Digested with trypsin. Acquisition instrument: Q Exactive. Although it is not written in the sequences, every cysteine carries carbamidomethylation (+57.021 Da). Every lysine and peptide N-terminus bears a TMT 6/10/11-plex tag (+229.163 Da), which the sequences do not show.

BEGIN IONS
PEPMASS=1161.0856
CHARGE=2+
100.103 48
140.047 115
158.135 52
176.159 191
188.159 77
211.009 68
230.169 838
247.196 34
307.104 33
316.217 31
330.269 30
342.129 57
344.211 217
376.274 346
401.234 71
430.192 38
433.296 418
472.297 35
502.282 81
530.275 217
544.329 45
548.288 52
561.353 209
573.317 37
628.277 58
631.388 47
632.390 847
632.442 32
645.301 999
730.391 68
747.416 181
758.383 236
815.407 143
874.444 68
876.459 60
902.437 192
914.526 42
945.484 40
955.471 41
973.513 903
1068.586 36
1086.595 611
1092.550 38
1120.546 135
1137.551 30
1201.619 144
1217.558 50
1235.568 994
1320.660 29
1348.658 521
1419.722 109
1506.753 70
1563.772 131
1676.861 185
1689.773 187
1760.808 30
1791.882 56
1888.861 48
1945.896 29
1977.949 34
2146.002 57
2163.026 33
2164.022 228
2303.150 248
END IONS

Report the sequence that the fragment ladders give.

The precursor m/z of 1161.0856 at charge 2+ translates to a neutral mass of 2320.157 Da.

y fragments, read from the C-terminus, starting with one water and one proton (19.018):
y1 376.274: +357.256 = K(+229.16)
y2 433.296: +57.022 = G
y3 561.353: +128.057 = Q
y4 632.390: +71.037 = A
y5 747.416: +115.026 = D
y6 876.459: +129.043 = E
y7 973.513: +97.054 = P
y8 1086.595: +113.082 = L/I
y9 1201.619: +115.024 = D
y11 1419.722: +218.103 = a gap, perhaps A + F
y12 1506.753: +87.031 = S
y13 1563.772: +57.019 = G
y14 1676.861: +113.089 = L/I
y15 1791.882: +115.021 = D
y 1977.949: +186.067 = a gap, perhaps W, or A + D, or E + G
The whole peptide (MH+) lies 343.21 above the last y ion, matching N with the terminal +229.16

The b ladder begins at 1.007 (a proton) and is read from the N-terminus:
b1 344.211: +343.204 = N with the terminal +229.16
b2 401.234: +57.023 = G
b3 530.275: +129.041 = E
b4 645.301: +115.026 = D
b5 758.383: +113.082 = L/I
b6 815.407: +57.024 = G
b7 902.437: +87.030 = S
b9 1120.546: +218.109 = a gap, perhaps A + F
b10 1235.568: +115.022 = D
b11 1348.658: +113.090 = L/I
b 1689.773: +341.115 = a gap (residues unknown)
b 1760.808: +71.035 = A
b 1888.861: +128.053 = Q
b 1945.896: +57.035 = G
From: last b ion; to: whole peptide (MH+ - H2O); difference: 357.26 = K(+229.16)

Putting the steps together: NGEDLGS[gap 218.109]DLPEDAQGK. This is not a full sequence. L = Leu or Ile.

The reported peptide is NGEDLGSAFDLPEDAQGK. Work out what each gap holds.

The gap of 218.109 is AF, calculated 218.106.
Calculated mass 2320.159 Da; observed 2320.157 Da.

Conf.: very strong
Annotation: 230.169 intact tag | 316.217 a1 | 342.129 internal PED | 344.211 b1 | 376.274 y1 | 401.234 b2 | 433.296 y2 | 502.282 a3 | 530.275 b3 | 544.329 y3-NH3 | 561.353 y3 | 628.277 b4-NH3 | 632.390 y4 | 645.301 b4 | 730.391 y5-NH3 | 747.416 y5 | 758.383 b5 | 815.407 b6 | 874.444 a7 | 876.459 y6 | 902.437 b7 | 955.471 b8-H2O | 973.513 y7 | 1068.586 y8-H2O | 1086.595 y8 | 1092.550 a9 | 1120.546 b9 | 1201.619 y9 | 1217.558 b10-H2O | 1235.568 b10 | 1320.660 a11 | 1348.658 b11 | 1419.722 y11 | 1506.753 y12 | 1563.772 y13 | 1676.861 y14 | 1689.773 b14 | 1760.808 b15 | 1791.882 y15 | 1888.861 b16 | 1945.896 b17 | 1977.949 y17